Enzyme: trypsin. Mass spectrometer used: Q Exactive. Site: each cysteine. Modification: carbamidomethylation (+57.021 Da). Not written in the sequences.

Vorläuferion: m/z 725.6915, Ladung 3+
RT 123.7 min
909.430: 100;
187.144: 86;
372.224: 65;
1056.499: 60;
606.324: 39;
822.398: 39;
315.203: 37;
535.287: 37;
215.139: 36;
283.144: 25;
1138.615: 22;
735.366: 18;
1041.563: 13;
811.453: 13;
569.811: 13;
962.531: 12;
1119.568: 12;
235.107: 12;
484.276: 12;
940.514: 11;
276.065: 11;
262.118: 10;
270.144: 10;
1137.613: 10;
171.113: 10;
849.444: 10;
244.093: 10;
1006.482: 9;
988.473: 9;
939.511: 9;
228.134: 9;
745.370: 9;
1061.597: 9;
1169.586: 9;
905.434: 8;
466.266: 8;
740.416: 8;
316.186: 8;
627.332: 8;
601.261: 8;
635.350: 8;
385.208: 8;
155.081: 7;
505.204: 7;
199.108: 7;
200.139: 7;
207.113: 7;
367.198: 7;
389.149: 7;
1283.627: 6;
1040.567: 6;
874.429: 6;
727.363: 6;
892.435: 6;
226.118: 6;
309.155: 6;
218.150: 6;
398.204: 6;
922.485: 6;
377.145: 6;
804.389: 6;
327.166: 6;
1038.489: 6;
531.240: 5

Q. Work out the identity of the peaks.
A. 218.150 (y2+) | 315.203 (y3+) | 372.224 (y4+) | 535.287 (y5+) | 606.324 (y6+) | 735.366 (y7+) | 822.398 (y8+) | 909.430 (y9+) | 1056.499 (y10+) | 1169.586 (y11+) | 1283.627 (y12+) | 215.139 (b2+) | 316.186 (b3+) | 745.370 (b7+) | 892.435 (b8+) | 1006.482 (b9+) | 1119.568 (b10+) | 200.139 (y2-H2O+) | 804.389 (y8-H2O+) | 1038.489 (y10-H2O+) | 385.208 (b4-H2O+) | 484.276 (b5-H2O+) | 727.363 (b7-H2O+) | 874.429 (b8-H2O+) | 988.473 (b9-H2O+) | 187.144 (a2+) | 155.081 (int GP) | 207.113 (int FS-CO) | 226.118 (int GPA) | 228.134 (int VQ) | 235.107 (int FS) | 244.093 (int QD) | 262.118 (int FN) | 377.145 (int DFN) | 505.204 (int QDFN)

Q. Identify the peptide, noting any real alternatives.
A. TLTSVQDFNLFSSEAYGPAK
ID confidence: 0.99
Alternatives: none

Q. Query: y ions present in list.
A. y2, y3, y4, y5, y6, y7, y8, y9, y10, y11 and y12.

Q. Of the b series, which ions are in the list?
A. b2, b3, b7, b8, b9 and b10.

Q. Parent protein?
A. Serotransferrin (A0A8C4EL87), residues 318 to 337 (not unique: other genes encoding it, 5).

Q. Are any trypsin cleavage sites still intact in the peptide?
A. No, none.